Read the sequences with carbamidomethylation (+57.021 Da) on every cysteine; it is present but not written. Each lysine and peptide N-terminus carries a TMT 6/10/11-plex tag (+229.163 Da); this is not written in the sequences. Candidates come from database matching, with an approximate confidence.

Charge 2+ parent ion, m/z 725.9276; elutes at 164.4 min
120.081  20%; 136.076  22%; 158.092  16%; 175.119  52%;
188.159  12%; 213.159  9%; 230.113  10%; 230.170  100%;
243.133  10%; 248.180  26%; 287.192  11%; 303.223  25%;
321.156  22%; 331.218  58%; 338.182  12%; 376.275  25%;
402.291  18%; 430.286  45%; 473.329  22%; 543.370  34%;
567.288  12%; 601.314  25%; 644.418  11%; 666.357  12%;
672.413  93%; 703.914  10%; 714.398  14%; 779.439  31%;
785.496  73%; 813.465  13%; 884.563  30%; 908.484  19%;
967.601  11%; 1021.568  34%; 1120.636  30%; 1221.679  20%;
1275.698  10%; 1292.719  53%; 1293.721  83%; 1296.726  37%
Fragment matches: 175.119 = y1+ | 338.182 = y2+ | 567.288 = y4+ | 666.357 = y5+ | 779.439 = y6+ | 908.484 = y7+ | 1021.568 = y8+ | 1120.636 = y9+ | 331.218 = b1+ | 430.286 = b2+ | 543.370 = b3+ | 672.413 = b4+ | 785.496 = b5+ | 884.563 = b6+ | 158.092 = y1-NH3+ | 321.156 = y2-NH3+ | 967.601 = b7-H2O+ | 303.223 = a1+ | 402.291 = a2+ | 644.418 = a4+ | 213.159 = int VL | 230.113 = int TQ | 243.133 = int LE | 136.076 = immonium Y | 230.170 = tag ion
Interpretation: TVLELVTQYR (prob. 99%)
Formula: C63[13C]4H112N15[15N]O19
Precursor error: +0.8 ppm
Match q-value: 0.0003
Organism: Homo sapiens
Neutral mass: 1449.841 Da

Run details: The sample analysed here came from Homo sapiens. Conditions of this sample: material: lung tissue; clinical group: never-smoker lung adenocarcinoma without EGFR or ALK alteration; extract: tryptic peptides, high-pH reversed-phase fraction, global proteome; fraction: 22. Digestion was done with trypsin. Instrument: Q Exactive; fragmentation: HCD.